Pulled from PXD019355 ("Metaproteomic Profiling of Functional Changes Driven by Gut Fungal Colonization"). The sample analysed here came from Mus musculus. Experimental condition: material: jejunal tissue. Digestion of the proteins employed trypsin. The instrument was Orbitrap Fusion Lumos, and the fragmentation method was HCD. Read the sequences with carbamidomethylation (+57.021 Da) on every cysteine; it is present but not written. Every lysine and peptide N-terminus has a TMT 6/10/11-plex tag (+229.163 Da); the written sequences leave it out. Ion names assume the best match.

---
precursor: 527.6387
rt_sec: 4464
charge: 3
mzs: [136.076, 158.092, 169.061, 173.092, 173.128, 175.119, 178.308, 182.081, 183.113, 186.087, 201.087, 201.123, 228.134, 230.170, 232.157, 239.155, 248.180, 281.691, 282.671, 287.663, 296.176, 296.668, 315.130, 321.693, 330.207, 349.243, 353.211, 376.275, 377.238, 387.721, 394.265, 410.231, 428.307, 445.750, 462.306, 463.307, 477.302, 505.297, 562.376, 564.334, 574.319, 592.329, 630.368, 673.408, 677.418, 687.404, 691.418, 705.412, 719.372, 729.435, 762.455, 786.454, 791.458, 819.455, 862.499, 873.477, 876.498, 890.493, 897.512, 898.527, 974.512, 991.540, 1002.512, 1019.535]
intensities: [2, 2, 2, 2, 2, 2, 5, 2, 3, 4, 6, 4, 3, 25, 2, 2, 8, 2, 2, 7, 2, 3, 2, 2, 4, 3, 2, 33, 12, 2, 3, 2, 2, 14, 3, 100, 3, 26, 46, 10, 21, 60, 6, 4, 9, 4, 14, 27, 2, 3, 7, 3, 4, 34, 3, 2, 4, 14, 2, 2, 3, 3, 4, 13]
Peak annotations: y1 376.28, y2 463.31, y2^2 232.16, y3 562.38, y3^2 281.69, y4 691.42, y5 762.46, y6 876.50, b1 377.24, b2 505.30, b3 592.33, b4 705.41, b5 819.46, b6 890.49, b7 1019.54, y4-H2O 673.41, b3-H2O 574.32, b4-H2O 687.40, b7-NH3 1002.51, a1 349.24, a2 477.30, a3 564.33, a4 677.42, a5 791.46, a6 862.50, a7 991.54, internal NA-CO 158.09, internal AE-CO 173.09, internal SL-CO 173.13, internal SL-H2O 183.11, internal NA 186.09, internal AE 201.09, internal SL 201.12, internal LN 228.13, internal NAE 315.13, intact tag 230.17
Potential peptides:
1. FQSLNAEVSK 0.99
Error: -2.1 ppm; Source protein: Leukocyte elastase inhibitor A (Serpinb1a, Q9D154); Residues: 70-79; Neutral mass: 1579.894 Da; Residues whose order the peaks leave open: none